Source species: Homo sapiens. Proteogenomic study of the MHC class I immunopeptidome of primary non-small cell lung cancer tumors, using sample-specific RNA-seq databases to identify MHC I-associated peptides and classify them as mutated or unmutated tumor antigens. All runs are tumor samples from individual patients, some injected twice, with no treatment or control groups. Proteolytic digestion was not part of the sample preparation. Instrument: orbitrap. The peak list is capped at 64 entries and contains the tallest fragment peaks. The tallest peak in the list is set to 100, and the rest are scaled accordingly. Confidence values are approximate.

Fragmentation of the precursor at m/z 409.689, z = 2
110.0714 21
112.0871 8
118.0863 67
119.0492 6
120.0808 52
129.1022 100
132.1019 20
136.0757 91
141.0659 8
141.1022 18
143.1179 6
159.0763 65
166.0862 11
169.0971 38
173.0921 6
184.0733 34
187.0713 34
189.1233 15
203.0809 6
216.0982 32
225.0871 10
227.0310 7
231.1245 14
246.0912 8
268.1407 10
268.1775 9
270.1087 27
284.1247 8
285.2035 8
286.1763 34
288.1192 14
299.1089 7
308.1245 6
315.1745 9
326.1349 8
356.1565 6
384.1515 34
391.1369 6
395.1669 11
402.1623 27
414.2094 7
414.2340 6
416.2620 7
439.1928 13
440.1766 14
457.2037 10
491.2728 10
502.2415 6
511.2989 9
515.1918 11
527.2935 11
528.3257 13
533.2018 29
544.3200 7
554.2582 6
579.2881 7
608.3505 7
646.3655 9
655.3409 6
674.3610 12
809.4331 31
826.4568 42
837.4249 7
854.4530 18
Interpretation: DATNMPAV (99%)
Calculated mass: 817.3640 Da; Matched intensity: 30%; Precursor neutral mass: 817.363 Da; Order not fixed by the main ion series: D1-A2
Ions assigned:
110.0714 21 "n/a"
112.0871 8 "n/a"
118.0863 67 "y1"
119.0492 6 "n/a"
120.0808 52 "n/a"
129.1022 100 "n/a"
132.1019 20 "n/a"
136.0757 91 "n/a"
141.0659 8 "n/a"
141.1022 18 "n/a"
143.1179 6 "n/a"
159.0763 65 "a2"
166.0862 11 "n/a"
169.0971 38 "n/a"
173.0921 6 "n/a"
184.0733 34 "n/a"
187.0713 34 "b2"
189.1233 15 "y2"
203.0809 6 "n/a"
216.0982 32 "n/a"
225.0871 10 "n/a"
227.0310 7 "n/a"
231.1245 14 "n/a"
246.0912 8 "n/a"
268.1407 10 "n/a"
268.1775 9 "n/a"
270.1087 27 "b3-H2O"
284.1247 8 "n/a"
285.2035 8 "n/a"
286.1763 34 "y3"
288.1192 14 "b3"
299.1089 7 "n/a"
308.1245 6 "n/a"
315.1745 9 "n/a"
326.1349 8 "n/a"
356.1565 6 "n/a"
384.1515 34 "b4-H2O"
391.1369 6 "n/a"
395.1669 11 "n/a"
402.1623 27 "b4"
414.2094 7 "n/a"
414.2340 6 "n/a"
416.2620 7 "n/a"
439.1928 13 "n/a"
440.1766 14 "n/a"
457.2037 10 "n/a"
491.2728 10 "n/a"
502.2415 6 "n/a"
511.2989 9 "n/a"
515.1918 11 "b5-H2O"
527.2935 11 "n/a"
528.3257 13 "n/a"
533.2018 29 "b5"
544.3200 7 "n/a"
554.2582 6 "n/a"
579.2881 7 "n/a"
608.3505 7 "n/a"
646.3655 9 "n/a"
655.3409 6 "n/a"
674.3610 12 "n/a"
809.4331 31 "n/a"
826.4568 42 "n/a"
837.4249 7 "n/a"
854.4530 18 "n/a"